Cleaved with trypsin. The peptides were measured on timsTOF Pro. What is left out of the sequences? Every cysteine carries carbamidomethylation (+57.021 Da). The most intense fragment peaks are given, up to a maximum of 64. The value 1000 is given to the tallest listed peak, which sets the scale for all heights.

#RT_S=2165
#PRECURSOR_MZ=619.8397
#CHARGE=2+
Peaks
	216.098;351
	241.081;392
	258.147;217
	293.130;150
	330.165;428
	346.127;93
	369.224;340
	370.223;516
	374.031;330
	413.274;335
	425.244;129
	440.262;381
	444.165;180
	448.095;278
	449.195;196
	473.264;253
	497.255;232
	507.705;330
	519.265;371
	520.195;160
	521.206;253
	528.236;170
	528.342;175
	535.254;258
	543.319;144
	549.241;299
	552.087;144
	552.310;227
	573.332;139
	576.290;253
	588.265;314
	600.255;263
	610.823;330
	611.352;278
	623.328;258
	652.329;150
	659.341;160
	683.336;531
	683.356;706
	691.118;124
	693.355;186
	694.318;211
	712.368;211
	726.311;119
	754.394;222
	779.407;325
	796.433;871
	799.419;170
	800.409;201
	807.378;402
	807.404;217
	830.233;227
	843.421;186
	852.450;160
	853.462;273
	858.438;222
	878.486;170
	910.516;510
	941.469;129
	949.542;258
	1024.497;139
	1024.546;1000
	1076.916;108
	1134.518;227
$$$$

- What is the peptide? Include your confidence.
    TLDLLNEAPPR, probability 0.99

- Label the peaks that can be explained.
  m/z 1024.546: y9
m/z 796.433: y7
m/z 683.356: y6
m/z 330.165: b3
m/z 440.262: y4
m/z 369.224: y3
m/z 779.407: y7-NH3
m/z 799.419: b7
m/z 852.450: b8-H2O
m/z 425.244: b4-H2O